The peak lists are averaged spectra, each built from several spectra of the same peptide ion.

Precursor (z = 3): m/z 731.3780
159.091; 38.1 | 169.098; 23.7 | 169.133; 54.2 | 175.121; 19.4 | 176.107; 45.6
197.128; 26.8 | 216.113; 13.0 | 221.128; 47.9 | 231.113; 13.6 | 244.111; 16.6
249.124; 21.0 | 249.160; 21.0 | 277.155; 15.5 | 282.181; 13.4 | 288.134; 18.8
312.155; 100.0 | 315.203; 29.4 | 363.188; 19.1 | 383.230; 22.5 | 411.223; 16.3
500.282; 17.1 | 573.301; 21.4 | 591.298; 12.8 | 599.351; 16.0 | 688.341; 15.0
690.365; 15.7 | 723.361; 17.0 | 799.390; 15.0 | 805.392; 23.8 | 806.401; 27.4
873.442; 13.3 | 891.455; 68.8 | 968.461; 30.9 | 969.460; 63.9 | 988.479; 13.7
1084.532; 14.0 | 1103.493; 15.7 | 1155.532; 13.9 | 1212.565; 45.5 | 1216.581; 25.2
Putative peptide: PVDVPAINGILDDGKDTPAER
Certainty: 0.99
Theoretical neutral mass: 2191.1121 Da; From protein: Elongation factor G (fusA, P0A6M8); Location: 289-309; Species: Escherichia coli
Assignments:
159.091; 38.1 "unknown" | 169.098; 23.7 "unknown" | 169.133; 54.2 "a2" | 175.121; 19.4 "y1" | 176.107; 45.6 "unknown"
197.128; 26.8 "b2" | 216.113; 13.0 "unknown" | 221.128; 47.9 "unknown" | 231.113; 13.6 "unknown" | 244.111; 16.6 "unknown"
249.124; 21.0 "unknown" | 249.160; 21.0 "unknown" | 277.155; 15.5 "unknown" | 282.181; 13.4 "internal PAI" | 288.134; 18.8 "unknown"
312.155; 100.0 "b3" | 315.203; 29.4 "unknown" | 363.188; 19.1 "unknown" | 383.230; 22.5 "a4" | 411.223; 16.3 "b4"
500.282; 17.1 "unknown" | 573.301; 21.4 "y5" | 591.298; 12.8 "unknown" | 599.351; 16.0 "unknown" | 688.341; 15.0 "unknown"
690.365; 15.7 "unknown" | 723.361; 17.0 "unknown" | 799.390; 15.0 "y7-17" | 805.392; 23.8 "unknown" | 806.401; 27.4 "unknown"
873.442; 13.3 "y8" | 891.455; 68.8 "y17(2+)" | 968.461; 30.9 "unknown" | 969.460; 63.9 "unknown" | 988.479; 13.7 "y9"
1084.532; 14.0 "unknown" | 1103.493; 15.7 "y10" | 1155.532; 13.9 "unknown" | 1212.565; 45.5 "unknown" | 1216.581; 25.2 "y11"

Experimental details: The sample material stems from Escherichia coli. The technique used to fragment the peptides was HCD.